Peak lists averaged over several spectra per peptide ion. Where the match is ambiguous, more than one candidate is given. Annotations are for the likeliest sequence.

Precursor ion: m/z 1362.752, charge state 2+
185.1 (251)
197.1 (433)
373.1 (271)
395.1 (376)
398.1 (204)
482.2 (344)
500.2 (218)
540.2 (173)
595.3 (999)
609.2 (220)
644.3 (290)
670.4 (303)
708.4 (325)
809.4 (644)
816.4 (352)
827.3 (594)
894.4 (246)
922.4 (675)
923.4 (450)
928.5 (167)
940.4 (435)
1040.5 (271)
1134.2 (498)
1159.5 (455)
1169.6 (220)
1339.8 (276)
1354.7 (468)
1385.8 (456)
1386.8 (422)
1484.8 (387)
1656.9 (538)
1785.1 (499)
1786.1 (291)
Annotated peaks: 595.3 [b6+], 644.3 [y6+], 670.4 [b13++], 708.4 [b7-H2O+], 809.4 [b8-H2O+], 816.4 [y8+], 827.3 [b8+], 922.4 [b9-H2O+], 923.4 [b9-H2O+ 13C], 940.4 [b9+], 1040.5 [a10+], 1134.2 [y21++], 1159.5 [y11+], 1169.6 [b11+], 1339.8 [b13+], 1354.7 [precursor-NH3++], 1385.8 [y13+], 1386.8 [y13+ 13C], 1484.8 [y14+], 1656.9 [y16+], 1785.1 [y17+], 1786.1 [y17+ 13C]
Peptide candidates:
1) ISGSLHMTIQTAVLIETLTALGAEVR	0.90
Mods: none
Formula: C119H206N32O38S
Calculated monoisotopic mass: 2723.4892 Da
Backbone bonds with an ion: 11 of 25

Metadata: organism=Zea mays. MS2 fragmentation method: HCD. Fragment m/z values are accurate only to about 0.5.